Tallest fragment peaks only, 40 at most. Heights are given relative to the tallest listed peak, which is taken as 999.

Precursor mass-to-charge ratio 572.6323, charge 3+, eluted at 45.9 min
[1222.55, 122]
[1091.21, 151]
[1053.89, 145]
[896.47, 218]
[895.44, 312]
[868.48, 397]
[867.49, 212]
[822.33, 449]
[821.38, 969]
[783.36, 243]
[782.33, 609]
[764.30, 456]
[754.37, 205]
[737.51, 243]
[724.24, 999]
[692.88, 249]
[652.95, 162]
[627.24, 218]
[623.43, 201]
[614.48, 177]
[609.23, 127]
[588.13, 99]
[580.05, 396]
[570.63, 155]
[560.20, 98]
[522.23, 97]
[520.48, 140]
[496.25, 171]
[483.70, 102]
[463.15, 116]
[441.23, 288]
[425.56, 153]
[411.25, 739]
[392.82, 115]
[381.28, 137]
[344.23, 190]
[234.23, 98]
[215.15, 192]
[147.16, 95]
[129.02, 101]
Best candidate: IEGRPGATLPPMDFSK
Certainty: 0.99
PTMs: none | Molecular formula: C76H122N20O23S | Monoisotopic mass: 1714.8712 Da | Precursor error: +2.2 ppm | Bonds covered: 9 of 15 | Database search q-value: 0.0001 | Residues whose order the peaks leave open: I1-E2, G3-T8
Fragment matches: y1 = 147.16 | y2 = 234.23 | y3 = 381.28 | y4 = 496.25 | y5 = 627.24 | y6 = 724.24 | y7 = 821.38 | y7²⁺ = 411.25 | y14²⁺ = 737.51 | b8 = 782.33 | b9 = 895.44 | y1-H2O = 129.02 | y5-H2O = 609.23 | a2 = 215.15 | b8 iso1 = 783.36 | y7 iso1 = 822.33 | b9 iso1 = 896.47

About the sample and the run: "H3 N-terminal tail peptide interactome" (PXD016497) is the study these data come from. Sample: Xenopus laevis. Experimental condition: material: egg extract; extract: biotinylated H3.3 N-terminal tail peptide pull-down, streptavidin beads. Cleavage enzyme: trypsin. Tandem mass spectra were obtained on Orbitrap Fusion by means of HCD fragmentation. Low-resolution MS/MS; allow 0.5 m/z on fragment masses.